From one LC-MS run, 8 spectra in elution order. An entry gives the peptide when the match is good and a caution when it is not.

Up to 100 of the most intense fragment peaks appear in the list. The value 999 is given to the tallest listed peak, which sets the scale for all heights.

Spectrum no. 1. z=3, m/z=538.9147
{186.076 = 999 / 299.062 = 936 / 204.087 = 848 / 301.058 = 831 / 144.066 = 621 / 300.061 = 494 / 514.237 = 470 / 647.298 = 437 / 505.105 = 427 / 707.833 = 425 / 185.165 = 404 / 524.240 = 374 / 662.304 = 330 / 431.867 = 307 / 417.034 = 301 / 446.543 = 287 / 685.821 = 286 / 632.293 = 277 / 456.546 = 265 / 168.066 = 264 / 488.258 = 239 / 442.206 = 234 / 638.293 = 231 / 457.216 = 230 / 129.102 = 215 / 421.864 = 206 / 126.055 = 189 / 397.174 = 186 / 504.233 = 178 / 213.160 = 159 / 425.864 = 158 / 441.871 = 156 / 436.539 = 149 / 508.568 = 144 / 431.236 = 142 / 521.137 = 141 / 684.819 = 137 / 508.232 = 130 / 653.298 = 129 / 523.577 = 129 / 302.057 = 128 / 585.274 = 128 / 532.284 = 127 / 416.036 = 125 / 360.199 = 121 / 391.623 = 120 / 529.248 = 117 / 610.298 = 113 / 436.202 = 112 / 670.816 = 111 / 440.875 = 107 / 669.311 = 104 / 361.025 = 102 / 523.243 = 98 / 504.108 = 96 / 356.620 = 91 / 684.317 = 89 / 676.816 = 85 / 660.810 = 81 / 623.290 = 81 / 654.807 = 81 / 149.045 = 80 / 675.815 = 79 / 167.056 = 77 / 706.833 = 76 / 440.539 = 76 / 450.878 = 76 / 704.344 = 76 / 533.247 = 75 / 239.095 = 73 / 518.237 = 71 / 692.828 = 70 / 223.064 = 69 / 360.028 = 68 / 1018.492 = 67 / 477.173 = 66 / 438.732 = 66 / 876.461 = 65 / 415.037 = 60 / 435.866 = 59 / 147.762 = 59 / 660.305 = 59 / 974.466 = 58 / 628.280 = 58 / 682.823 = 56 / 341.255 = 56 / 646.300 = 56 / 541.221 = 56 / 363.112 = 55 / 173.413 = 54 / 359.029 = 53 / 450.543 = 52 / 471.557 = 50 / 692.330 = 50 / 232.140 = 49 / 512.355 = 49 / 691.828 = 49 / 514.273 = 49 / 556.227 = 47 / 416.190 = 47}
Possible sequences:
1. MAST[HexNAc]S[HexNAc]DKGAQGR (prob. 0.15)
2. MAS[HexNAc]TS[HexNAc]DKGAQGR (prob. 0.10)
3. MAS[HexNAc]T[HexNAc]SDKGAQGR (prob. 0.10)
Observed mass: 1613.722 Da
Fragment assignments (first sequence): 232.140 is y2 | 360.199 is y3 | 431.236 is y4 | 471.557 is y10^3 | 488.258 is y5 | 706.833 is y10^2

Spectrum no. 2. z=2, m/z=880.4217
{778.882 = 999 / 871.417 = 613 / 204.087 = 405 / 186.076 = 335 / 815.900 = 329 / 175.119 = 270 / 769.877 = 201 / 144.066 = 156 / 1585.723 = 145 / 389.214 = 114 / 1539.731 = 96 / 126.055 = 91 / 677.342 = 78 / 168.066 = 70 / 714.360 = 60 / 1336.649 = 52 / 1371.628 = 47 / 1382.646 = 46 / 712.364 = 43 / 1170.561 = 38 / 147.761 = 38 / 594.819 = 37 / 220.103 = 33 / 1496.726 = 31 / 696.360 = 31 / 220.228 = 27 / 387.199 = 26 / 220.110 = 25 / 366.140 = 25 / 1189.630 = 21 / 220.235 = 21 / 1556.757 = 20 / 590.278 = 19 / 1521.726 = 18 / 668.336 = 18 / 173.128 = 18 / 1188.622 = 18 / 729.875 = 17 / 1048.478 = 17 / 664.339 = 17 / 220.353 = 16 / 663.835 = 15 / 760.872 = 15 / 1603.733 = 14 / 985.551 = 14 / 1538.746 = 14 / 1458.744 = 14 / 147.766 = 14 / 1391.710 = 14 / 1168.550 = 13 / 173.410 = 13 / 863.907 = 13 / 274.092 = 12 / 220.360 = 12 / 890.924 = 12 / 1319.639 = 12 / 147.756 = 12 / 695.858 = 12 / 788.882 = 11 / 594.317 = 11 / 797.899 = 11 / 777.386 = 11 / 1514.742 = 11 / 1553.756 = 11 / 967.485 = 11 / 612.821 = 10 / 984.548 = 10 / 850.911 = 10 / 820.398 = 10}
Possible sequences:
1. ET[HexNAc]RS[HexNAc]PAPPEVDR (prob. 0.85)
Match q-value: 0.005 | Observed mass: 1758.829 Da
Fragment assignments: 175.119 is y1 | 389.214 is y3 | 590.278 is b3 | 663.835 is y10^2 | 664.339 is y10^2 13C | 712.364 is y6 | 815.900 is y11^2 | 871.417 is precursor-18^2 | 1048.478 is b6 | 1170.561 is y9 | 1371.628 is b9 | 1585.723 is b11

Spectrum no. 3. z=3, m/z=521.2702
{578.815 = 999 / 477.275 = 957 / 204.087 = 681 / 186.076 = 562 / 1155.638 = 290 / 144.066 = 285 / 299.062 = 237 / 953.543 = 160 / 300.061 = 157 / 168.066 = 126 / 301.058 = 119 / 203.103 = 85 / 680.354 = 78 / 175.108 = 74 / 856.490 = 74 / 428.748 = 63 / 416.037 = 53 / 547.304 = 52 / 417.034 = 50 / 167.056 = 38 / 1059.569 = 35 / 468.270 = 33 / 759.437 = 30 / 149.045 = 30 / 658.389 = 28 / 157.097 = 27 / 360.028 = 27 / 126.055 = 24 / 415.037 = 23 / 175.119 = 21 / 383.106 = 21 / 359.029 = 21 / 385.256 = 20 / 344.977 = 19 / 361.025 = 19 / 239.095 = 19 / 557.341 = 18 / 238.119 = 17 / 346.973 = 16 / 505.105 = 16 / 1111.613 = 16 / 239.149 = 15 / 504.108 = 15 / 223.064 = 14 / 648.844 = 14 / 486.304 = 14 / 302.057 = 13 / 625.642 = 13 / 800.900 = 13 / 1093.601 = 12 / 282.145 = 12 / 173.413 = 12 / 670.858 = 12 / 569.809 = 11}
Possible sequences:
1. T[HexNAc]T[HexNAc]PPTTATPIR (prob. 0.90)
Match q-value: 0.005 | Observed mass: 1560.789 Da
Fragment assignments: 175.119 is y1 | 385.256 is y3 | 428.748 is y8^2 | 468.270 is y9-18^2 | 477.275 is y9^2 | 486.304 is y4 | 557.341 is y5 | 658.389 is y6 | 759.437 is y7 | 856.490 is y8 | 953.543 is y9

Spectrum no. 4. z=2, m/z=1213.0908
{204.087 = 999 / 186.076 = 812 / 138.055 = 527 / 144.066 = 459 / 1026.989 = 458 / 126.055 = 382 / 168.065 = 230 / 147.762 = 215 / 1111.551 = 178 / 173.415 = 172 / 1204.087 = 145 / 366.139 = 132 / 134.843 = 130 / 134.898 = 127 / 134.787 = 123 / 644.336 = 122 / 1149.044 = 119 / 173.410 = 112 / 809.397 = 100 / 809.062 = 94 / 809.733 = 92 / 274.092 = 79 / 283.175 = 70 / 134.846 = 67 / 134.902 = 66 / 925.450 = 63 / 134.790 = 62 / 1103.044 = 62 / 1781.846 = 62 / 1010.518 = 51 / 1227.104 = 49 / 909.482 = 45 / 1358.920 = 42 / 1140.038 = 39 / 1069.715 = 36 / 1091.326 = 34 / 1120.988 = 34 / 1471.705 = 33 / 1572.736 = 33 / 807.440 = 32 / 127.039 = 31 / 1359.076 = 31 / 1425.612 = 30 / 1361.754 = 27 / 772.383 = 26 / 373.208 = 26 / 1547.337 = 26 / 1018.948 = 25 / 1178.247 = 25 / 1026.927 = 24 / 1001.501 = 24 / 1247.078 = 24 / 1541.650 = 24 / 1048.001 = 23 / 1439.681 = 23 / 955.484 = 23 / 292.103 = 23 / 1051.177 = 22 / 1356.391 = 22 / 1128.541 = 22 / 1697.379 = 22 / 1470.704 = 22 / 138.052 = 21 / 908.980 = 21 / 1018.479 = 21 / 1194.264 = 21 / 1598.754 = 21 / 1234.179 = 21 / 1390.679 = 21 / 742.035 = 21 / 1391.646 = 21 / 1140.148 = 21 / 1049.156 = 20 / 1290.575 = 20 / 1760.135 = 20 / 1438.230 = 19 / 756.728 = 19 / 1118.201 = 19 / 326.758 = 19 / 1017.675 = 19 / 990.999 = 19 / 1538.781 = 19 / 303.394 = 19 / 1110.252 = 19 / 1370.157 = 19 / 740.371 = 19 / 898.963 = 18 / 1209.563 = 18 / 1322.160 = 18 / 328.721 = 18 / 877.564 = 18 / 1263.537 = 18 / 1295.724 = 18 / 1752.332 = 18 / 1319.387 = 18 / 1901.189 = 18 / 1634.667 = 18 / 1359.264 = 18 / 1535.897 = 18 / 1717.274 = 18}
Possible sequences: not identified
Observed mass: 2424.167 Da

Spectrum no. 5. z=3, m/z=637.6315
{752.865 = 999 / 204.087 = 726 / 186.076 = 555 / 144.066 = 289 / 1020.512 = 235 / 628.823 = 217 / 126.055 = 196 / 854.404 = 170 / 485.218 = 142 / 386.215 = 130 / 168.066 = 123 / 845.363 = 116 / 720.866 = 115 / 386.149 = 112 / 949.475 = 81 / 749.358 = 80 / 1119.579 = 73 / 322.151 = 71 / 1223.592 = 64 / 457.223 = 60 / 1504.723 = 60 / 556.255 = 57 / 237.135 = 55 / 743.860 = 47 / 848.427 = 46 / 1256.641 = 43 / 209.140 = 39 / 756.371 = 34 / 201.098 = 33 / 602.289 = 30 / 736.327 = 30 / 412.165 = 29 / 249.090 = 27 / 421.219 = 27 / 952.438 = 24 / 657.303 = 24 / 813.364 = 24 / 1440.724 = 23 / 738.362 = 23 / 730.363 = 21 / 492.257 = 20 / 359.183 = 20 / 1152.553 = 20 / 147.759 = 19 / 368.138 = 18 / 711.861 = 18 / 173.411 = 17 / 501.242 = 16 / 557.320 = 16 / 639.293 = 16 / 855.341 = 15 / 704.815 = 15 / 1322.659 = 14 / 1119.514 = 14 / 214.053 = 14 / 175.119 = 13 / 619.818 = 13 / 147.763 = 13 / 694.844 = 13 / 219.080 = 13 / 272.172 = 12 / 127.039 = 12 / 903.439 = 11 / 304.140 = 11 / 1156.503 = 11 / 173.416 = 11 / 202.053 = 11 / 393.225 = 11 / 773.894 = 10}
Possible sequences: not identified
Observed mass: 1909.873 Da

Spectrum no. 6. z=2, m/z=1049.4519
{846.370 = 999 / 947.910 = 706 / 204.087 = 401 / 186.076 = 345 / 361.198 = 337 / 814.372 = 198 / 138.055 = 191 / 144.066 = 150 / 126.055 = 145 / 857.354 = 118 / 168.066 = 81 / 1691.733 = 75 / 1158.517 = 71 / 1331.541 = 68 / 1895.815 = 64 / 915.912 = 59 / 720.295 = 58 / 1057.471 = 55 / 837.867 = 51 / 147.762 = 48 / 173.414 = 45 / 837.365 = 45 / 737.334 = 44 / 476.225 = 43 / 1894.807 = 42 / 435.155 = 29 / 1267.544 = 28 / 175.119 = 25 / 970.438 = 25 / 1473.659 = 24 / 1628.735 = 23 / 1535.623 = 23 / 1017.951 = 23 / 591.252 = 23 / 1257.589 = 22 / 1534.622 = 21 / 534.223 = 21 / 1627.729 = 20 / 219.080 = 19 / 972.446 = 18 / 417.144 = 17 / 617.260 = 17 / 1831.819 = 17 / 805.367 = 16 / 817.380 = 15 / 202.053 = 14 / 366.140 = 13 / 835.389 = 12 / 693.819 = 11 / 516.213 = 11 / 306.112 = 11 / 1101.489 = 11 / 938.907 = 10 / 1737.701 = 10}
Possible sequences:
1. AM[Oxidation]SEVT[HexNAc]S[HexNAc]LHEDDWR (prob. 0.90)
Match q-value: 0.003 | Observed mass: 2096.889 Da
Fragment assignments: 175.119 is y1 | 219.080 is b2 | 306.112 is b3 | 361.198 is y2 | 417.144 is b4-18 | 435.155 is b4 | 476.225 is y3 | 516.213 is b5-18 | 534.223 is b5 | 591.252 is y4 | 720.295 is y5 | 857.354 is y6 | 970.438 is y7 | 1737.701 is b12

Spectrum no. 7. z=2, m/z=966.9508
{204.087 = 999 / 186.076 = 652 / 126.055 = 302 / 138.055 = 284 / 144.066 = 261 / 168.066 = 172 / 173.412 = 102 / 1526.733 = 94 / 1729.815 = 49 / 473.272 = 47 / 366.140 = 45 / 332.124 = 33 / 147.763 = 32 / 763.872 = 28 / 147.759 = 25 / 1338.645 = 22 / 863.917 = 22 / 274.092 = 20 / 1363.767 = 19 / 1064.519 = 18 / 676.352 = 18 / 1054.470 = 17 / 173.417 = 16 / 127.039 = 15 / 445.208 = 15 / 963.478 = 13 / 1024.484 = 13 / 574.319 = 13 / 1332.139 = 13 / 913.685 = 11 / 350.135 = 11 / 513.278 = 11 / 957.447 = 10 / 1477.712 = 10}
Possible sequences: unknown
Observed mass: 1931.887 Da

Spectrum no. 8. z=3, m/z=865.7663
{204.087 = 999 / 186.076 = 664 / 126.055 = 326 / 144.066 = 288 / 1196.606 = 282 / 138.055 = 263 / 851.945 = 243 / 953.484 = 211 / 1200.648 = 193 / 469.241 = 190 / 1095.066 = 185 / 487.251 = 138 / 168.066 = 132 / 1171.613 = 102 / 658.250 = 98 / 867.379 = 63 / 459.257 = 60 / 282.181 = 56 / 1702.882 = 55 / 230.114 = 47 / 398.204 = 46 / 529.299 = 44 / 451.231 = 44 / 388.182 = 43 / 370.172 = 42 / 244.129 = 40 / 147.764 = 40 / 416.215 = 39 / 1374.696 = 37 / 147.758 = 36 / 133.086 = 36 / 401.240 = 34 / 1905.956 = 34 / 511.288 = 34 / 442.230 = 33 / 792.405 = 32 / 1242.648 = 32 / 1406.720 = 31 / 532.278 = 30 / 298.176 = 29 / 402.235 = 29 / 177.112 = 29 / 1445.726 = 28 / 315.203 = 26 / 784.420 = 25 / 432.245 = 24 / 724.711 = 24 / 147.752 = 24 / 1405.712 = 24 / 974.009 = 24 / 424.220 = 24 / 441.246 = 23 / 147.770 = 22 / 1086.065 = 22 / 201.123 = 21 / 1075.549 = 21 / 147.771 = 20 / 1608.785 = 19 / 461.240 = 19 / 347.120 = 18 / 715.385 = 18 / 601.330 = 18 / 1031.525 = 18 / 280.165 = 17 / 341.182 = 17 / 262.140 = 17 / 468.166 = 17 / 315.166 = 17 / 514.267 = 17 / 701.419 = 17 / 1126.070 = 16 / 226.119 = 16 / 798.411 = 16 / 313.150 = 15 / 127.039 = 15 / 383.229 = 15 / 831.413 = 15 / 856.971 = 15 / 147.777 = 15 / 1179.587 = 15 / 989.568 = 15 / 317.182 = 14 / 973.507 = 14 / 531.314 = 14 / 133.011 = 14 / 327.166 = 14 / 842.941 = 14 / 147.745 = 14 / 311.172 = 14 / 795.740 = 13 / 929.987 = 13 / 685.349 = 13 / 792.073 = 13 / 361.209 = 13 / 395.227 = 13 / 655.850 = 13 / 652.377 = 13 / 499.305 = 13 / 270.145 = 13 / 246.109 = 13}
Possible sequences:
1. AATSGVPS[HexNAc]IYAPST[HexNAc]YAHLSPAK (prob. 0.15)
2. AATSGVPS[HexNAc]IYAPS[HexNAc]TYAHLSPAK (prob. 0.10)
Observed mass: 2594.277 Da
Fragment assignments (first sequence): 201.123 is y2-17 | 226.119 is b3-18 | 244.129 is b3 | 298.176 is y3-17 | 313.150 is b4-18 | 315.203 is y3 | 370.172 is b5-18 | 388.182 is b5 | 402.235 is y4 | 459.257 is a6 | 469.241 is b6-18 | 487.251 is b6 | 652.377 is y6 | 1374.696 is y11 | 1445.726 is y12 | 1608.785 is y13

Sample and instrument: Species sampled: Homo sapiens. Proteins were cut into peptides with trypsin. Fragmentation was carried out by HCD, with Orbitrap Fusion as the instrument.